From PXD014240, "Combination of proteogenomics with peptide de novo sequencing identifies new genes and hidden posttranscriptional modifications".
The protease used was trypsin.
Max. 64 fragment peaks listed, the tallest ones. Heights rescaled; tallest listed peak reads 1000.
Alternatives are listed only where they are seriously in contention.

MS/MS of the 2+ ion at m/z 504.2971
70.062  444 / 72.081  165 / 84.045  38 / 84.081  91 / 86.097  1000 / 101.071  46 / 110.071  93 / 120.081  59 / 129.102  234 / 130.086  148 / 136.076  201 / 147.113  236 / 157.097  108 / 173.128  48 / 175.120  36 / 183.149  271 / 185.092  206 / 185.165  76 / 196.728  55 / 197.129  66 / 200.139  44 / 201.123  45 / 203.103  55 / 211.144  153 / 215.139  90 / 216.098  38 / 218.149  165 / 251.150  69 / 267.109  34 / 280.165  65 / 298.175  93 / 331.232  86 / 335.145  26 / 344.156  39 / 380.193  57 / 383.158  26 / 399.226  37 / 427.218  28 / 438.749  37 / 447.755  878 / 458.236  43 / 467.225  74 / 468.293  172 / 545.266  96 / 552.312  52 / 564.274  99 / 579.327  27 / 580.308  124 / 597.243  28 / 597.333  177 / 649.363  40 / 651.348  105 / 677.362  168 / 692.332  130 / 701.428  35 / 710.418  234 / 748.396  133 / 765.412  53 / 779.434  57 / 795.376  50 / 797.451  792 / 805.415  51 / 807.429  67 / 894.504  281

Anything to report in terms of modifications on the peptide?
No, nothing to report.

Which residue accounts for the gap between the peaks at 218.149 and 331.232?
Difference 113.083, in line with leucine or isoleucine (L/I) (residue mass 113.084).

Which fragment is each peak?
  84.045 E-18 immonium
  84.081 K-17 immonium
  86.097 L/I immonium
  110.071 H immonium
  129.102 y1-18
  130.086 y1-17
  147.113 y1
  157.097 int. PS-28
  183.149 a2
  185.092 int. PS
  200.139 y2-18
  201.123 y2-17
  211.144 b2
  218.149 y2
  251.150 int. HL
  267.109 int. EH
  280.165 b3-18
  298.175 b3
  331.232 y3
  380.193 int. LEH
  399.226 y7(2+)
  427.218 int. PSLE
  438.749 y8-18(2+)
  447.755 y8(2+)
  467.225 int. SLEH
  468.293 y4
  564.274 int. PSLEH
  579.327 y5-18
  580.308 y5-17
  597.333 y5
  649.363 a6
  677.362 b6
  710.418 y6
  779.434 y7-18
  797.451 y7
  894.504 y8

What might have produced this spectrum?
LPSLEHLAK (99%)
Another precursor seems to contribute: TTIFSPEGR, charge 2, m/z 504.26; its peaks: y1 175.120, b2 203.103, y4 458.236, y5 545.266, y6 692.332, y7 805.415